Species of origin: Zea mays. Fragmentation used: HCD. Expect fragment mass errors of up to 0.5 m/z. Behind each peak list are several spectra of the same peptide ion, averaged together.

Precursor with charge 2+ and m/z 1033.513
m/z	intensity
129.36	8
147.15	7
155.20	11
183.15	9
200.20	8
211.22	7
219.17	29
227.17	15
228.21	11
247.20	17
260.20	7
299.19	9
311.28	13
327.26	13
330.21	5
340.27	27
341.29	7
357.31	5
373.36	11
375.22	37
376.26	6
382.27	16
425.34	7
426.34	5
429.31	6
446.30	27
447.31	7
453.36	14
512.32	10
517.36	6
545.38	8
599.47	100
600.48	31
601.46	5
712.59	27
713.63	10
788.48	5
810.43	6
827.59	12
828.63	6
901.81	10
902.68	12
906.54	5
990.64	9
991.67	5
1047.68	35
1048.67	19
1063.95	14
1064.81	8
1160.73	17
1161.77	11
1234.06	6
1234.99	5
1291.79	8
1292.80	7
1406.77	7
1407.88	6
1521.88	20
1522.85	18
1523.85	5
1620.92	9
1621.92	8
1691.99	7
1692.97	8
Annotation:
147.15,y(1) +K
260.20,y(2) +L
373.36,y(3) +L
599.47,y(5) +PE
712.59,y(6) +I
827.59,y(7) +D
990.64,y(8) +Y
1047.68,y(9) +G
1160.73,y(10) +L
1291.79,y(11) +M
1406.77,y(12) +D
1521.88,y(13) +D
1620.92,y(14) +V
1691.99,y(15) +A
247.20,b(2) +M(+15.99)V
375.22,b(3) +Q
446.30,b(4) +A
545.38,b(5) +V
906.54,b(8) +DDM
357.31,b(3)-H2O
429.31,b(4)-NH3
219.17,a(2)
517.36,a(5)
376.26,b(3) M+1
447.31,b(4) M+1
600.48,y(5) M+1
713.63,y(6) M+1
828.63,y(7) M+1
991.67,y(8) M+1
1048.67,y(9) M+1
1161.77,y(10) M+1
1292.80,y(11) M+1
1407.88,y(12) M+1
1522.85,y(13) M+1
1621.92,y(14) M+1
1692.97,y(15) M+1
Likeliest peptide: M(+15.99)VQAVDDMLGYDIPELLK (0.99)
Modified residues: oxidation on M1
Monoisotopic mass: 2065.0112 Da